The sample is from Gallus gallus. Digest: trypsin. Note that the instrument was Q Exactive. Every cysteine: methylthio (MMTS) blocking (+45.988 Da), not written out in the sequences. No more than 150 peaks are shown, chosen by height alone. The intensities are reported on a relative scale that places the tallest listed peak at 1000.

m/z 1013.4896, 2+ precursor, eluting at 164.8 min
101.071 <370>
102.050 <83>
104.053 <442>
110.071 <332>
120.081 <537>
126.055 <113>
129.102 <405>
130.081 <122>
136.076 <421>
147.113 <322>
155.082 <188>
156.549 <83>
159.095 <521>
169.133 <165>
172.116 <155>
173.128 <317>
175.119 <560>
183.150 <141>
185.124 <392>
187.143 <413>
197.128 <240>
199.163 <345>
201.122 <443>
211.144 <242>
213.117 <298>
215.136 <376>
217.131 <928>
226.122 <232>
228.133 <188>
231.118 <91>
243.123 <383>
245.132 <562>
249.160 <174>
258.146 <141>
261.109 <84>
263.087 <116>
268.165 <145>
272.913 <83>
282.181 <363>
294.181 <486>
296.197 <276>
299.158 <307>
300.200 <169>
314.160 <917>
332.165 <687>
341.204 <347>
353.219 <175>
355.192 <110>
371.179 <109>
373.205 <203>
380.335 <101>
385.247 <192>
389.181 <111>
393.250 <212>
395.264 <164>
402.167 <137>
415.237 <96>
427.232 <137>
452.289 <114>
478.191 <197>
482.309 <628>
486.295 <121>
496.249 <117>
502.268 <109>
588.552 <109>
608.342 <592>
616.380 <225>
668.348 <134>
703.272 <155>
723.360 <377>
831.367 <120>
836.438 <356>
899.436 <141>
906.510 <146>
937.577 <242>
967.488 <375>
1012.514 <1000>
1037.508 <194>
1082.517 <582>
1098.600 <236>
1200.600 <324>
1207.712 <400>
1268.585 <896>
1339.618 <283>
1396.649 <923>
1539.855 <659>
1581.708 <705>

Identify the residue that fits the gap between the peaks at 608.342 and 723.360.
The peaks are 115.018 apart, matching aspartate (D) with residue mass 115.027.

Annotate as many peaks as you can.
101.071 = imm(Q) | 104.053 = imm(M) | 120.081 = imm(F) | 129.102 = y1-18 | 147.113 = y1 | 245.132 = b2 | 258.146 = int. SLG | 294.181 = y2 | 332.165 = b3 | 393.250 = y3 | 427.232 = b4-18 | 502.268 = b5 | 608.342 = y5 | 723.360 = y6 | 836.438 = y7 | 967.488 = y8 | 1082.517 = y9 | 1268.585 = y10 | 1339.618 = y11 | 1396.649 = y12 | 1581.708 = y14

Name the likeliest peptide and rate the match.
MLSLGQGAWDMIDSQVFK (confidence 99%)

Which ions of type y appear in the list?
y1, y2, y3, y5, y6, y7, y8, y9, y10, y11, y12 and y14.

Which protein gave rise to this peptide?
Negative elongation factor complex member B (NELFB, Q5ZLK9), residues 344 to 361.